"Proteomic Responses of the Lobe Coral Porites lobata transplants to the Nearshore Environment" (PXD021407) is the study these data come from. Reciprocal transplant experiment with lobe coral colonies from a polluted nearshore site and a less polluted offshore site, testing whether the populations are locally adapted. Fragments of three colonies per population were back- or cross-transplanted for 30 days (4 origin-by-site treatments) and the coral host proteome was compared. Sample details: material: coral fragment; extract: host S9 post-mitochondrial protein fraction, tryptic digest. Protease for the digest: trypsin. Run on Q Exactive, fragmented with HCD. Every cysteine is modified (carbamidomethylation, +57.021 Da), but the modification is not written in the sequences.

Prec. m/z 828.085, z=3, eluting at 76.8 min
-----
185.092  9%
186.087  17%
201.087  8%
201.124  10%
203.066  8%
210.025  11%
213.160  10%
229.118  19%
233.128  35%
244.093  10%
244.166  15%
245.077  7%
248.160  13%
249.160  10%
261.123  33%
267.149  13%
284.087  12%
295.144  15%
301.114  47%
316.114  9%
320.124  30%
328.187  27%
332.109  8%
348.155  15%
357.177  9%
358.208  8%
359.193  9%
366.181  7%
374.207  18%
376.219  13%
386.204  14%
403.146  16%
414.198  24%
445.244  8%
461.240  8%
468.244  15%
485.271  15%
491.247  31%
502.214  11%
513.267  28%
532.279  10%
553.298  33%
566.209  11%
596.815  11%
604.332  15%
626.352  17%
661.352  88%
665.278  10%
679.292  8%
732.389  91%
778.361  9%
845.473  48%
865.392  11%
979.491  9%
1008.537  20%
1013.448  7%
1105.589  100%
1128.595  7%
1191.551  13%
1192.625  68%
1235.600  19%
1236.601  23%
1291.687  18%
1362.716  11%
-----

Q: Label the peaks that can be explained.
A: 248.160 is y2, 376.219 is y3, 491.247 is y4, 604.332 is y5, 661.352 is y6, 732.389 is y7, 845.473 is y8, 1008.537 is y9, 1105.589 is y10, 553.298 is y10^2, 1192.625 is y11, 596.815 is y11^2, 1291.687 is y12, 1362.716 is y13, 186.087 is b2, 301.114 is b3, 414.198 is b4, 513.267 is b5, 626.352 is b6, 1191.551 is b11, 358.208 is y3-H2O, 359.193 is y3-NH3, 284.087 is b3-NH3, 386.204 is a4, 485.271 is a5, 185.092 is int. SP, 201.087 is int. EA, 201.124 is int. DL-CO, 203.066 is int. SD, 213.160 is int. LV, 229.118 is int. DL, 233.128 is int. PY-CO, 244.093 is int. QD, 245.077 is int. DE, 261.123 is int. PY, 316.114 is int. DEA, 328.187 is int. DLV, 332.109 is int. SDE, 348.155 is int. SPY, 357.177 is int. QDL, 374.207 is int. PYL, 403.146 is int. SDEA, 445.244 is int. PYLA, 461.240 is int. SPYL

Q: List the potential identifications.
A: GQDLVIYSDEAVSPYLAGIDQTK
Estimated probability: 99%
Close rivals: nothing close

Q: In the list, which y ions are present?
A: y2, y3, y4, y5, y6, y7, y8, y9, y10, y11, y12 and y13.

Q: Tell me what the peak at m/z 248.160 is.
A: For m/z 248.160, the assignment is y2: the last 2 residues (TK), charge 1+.